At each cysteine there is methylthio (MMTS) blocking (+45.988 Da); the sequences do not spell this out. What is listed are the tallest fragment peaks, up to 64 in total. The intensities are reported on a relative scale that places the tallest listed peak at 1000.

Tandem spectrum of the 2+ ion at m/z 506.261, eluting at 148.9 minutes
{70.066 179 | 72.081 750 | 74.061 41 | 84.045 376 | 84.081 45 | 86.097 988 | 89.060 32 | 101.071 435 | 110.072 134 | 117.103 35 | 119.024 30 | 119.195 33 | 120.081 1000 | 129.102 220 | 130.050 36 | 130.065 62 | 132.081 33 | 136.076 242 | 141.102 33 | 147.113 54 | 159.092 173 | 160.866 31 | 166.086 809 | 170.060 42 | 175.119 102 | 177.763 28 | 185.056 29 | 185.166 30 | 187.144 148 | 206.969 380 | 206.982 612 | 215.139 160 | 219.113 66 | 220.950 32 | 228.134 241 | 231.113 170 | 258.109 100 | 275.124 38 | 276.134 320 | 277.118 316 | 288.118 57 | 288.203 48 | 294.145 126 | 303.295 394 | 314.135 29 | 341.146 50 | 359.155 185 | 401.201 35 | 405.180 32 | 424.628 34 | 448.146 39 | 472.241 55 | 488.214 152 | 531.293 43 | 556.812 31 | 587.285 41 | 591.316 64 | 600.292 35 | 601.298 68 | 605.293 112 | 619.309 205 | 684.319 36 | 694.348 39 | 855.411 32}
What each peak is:
72.081,immonium V
74.061,immonium T
84.045,immonium E-H2O
86.097,immonium L/I
101.071,immonium Q
120.081,immonium F
166.086,y1
187.144,a2
215.139,b2
219.113,int. AF
228.134,int. VQ
258.109,int. GEA
276.134,y2-H2O
277.118,y2-NH3
288.118,int. TGE
294.145,y2
359.155,int. TGEA
401.201,b4
405.180,int. GEAF
472.241,b5
591.316,a6
601.298,b6-H2O
619.309,b6
Assignment: ITGEAFVQF
Chance of being right: 99%
Explained intensity: 62%; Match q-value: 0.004; Source protein: Heterogeneous nuclear ribonucleoprotein F (Hnrnpf, Q9Z2X1); Location: 151-159; Cleavage: one end was not made by the enzyme; Order not fixed by the main ion series: I1-T2, G3-E4

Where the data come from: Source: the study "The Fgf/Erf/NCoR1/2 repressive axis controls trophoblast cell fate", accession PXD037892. The specimen is from Mus musculus. The study asks how Fgf/Erk signalling inhibition in mouse trophoblast stem cells turns the repressor Erf into a partner of the NCoR1/2 co-repressor complex to drive differentiation. Flag-tagged Erf or Tbl1x was pulled down from nuclear extracts of PD0325901-treated cells and interactors were identified by mass spectrometry. These two runs are Tbl1x-3xFlag pull-downs after PD treatment. Digestion of the proteins employed trypsin. Fragmentation | HCD.